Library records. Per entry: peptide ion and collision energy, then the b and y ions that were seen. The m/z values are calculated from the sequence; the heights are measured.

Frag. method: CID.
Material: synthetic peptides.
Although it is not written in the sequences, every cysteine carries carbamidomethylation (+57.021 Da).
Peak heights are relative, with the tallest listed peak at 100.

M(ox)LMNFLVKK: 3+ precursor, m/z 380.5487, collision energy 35
261.127 16 b2
275.208 4 y2
374.276 6 y3
440.260 100 y7²⁺
487.360 6 y4
496.802 22 y8²⁺
506.210 4 b4
653.279 4 b5

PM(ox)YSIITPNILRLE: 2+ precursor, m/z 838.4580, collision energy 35
245.095 6 b2
408.159 22 b3
417.246 7 y3
427.758 1 y7²⁺
478.282 2 y8²⁺
495.191 9 b4
530.330 15 y4
591.366 4 y10²⁺
608.275 17 b5
643.414 3 y5
708.389 19 b12²⁺
716.414 2 y12²⁺
721.359 25 b6
757.457 7 y6
764.931 21 b13²⁺
789.932 1 y13²⁺
822.407 16 b7
854.509 100 y7
919.459 1 b8
955.557 100 y8
1033.502 2 b9
1068.641 95 y9
1146.586 6 b10
1181.725 19 y10
1259.670 4 b11
1268.757 19 y11
1431.821 30 y12

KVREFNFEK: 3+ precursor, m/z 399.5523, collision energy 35
147.113 17 y1
387.716 67 b6²⁺
461.251 8 b7²⁺
485.243 25 y7²⁺
525.772 25 b8²⁺
534.777 100 y8²⁺

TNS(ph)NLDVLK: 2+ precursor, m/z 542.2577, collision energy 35
216.098 48 b2
260.197 85 y2
359.265 66 y3
383.096 11 b3
434.712 4 y7²⁺
474.292 98 y4
491.734 35 y8²⁺
497.139 7 b4
587.376 32 y5
610.223 19 b5
701.419 42 y6
725.250 33 b6
824.319 16 b7
868.418 100 y7
937.403 16 b8
982.461 5 y8

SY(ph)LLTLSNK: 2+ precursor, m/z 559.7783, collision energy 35
261.156 10 y2
331.069 65 b2
348.188 60 y3
444.153 100 b3
461.272 45 y4
516.262 2 y8²⁺
658.285 14 b5
675.404 49 y6
771.369 16 b6
788.488 73 y7
858.401 5 b7
972.444 3 b8
1031.517 1 y8

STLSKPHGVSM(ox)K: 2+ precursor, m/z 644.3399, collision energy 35
294.148 1 y2
302.171 4 b3
381.180 13 y3
389.203 13 b4
450.242 3 y8²⁺
480.249 4 y4
493.758 12 y9²⁺
497.769 3 b10²⁺
517.298 6 b5
537.270 12 y5
550.300 29 y10²⁺
571.287 6 b11²⁺
600.824 4 y11²⁺
614.351 3 b6
674.329 5 y6
751.410 9 b7
771.382 100 y7
808.431 2 b8
899.477 11 y8
907.500 23 b9
986.509 15 y9
994.532 3 b10
1099.593 3 y10
1141.567 3 b11

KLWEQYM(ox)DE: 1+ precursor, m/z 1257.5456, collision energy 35
410.123 3 y3
428.266 2 b3
557.308 8 b4
573.186 5 y4
685.367 14 b5
701.245 7 y5
830.287 17 y6
848.430 41 b6
995.466 18 b7
1016.367 20 y7
1110.492 100 b8
1129.451 12 y8

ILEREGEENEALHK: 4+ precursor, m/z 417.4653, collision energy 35
199.132 10 y3²⁺
227.175 5 b2
234.650 2 y4²⁺
397.256 3 y3
437.881 3 y11³⁺
468.293 3 y4
478.738 1 b8²⁺
480.895 100 y12³⁺
507.583 2 b13³⁺
513.746 10 y9²⁺
518.590 91 y13³⁺
535.759 2 b9²⁺
600.281 4 b10²⁺

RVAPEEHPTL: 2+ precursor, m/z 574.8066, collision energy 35
233.150 4 y2
327.214 4 b3
330.202 36 y3
410.209 20 b7²⁺
458.735 8 b8²⁺
467.261 4 y4
496.756 3 y9²⁺
509.259 23 b9²⁺
553.309 28 b5
596.304 6 y5
682.352 16 b6
819.411 100 b7
822.399 3 y7

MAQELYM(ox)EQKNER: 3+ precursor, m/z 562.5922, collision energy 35
175.119 8 y1
203.085 9 b2
304.162 2 y2
331.143 8 b3
337.683 2 y5²⁺
402.204 2 y6²⁺
418.204 3 y3
460.186 8 b4
475.722 22 y7²⁺
546.299 20 y4
557.253 10 y8²⁺
573.270 3 b5
613.795 29 y9²⁺
634.786 1 b10²⁺
674.358 3 y5
678.317 95 y10²⁺
736.333 3 b6
742.346 100 y11²⁺
756.329 2 b12²⁺
777.865 62 y12²⁺
803.401 2 y6

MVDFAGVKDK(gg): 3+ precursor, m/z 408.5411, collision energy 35
231.116 18 b2
252.642 9 y3²⁺
261.156 2 y1
302.177 10 y4²⁺
330.687 22 y5²⁺
346.143 8 b3
366.206 4 y6²⁺
376.183 1 y2
439.740 12 y7²⁺
482.234 5 b9²⁺
493.212 13 b4
497.254 92 y8²⁺
504.278 100 y3
546.788 60 y9²⁺
564.249 8 b5
603.346 9 y4
621.270 36 b6
660.367 23 y5
720.339 7 b7
731.405 8 y6
878.473 1 y7

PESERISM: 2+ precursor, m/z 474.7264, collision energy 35
150.058 4 y1
227.103 28 b2
237.090 7 y2
300.143 5 b5²⁺
314.135 3 b3
356.685 6 b6²⁺
400.201 32 b7²⁺
443.177 8 b4
506.276 7 y4
599.278 4 b5
635.318 6 y5
712.362 11 b6
722.350 100 y6
799.394 10 b7
851.393 20 y7

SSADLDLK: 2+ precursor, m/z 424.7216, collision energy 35
147.113 12 y1
175.071 26 b2
246.108 2 b3
260.197 23 y2
337.690 4 y6²⁺
361.135 5 b4
375.224 5 y3
381.206 5 y7²⁺
474.219 3 b5
488.308 9 y4
589.246 16 b6
603.335 26 y5
674.372 100 y6
702.330 3 b7
761.404 5 y7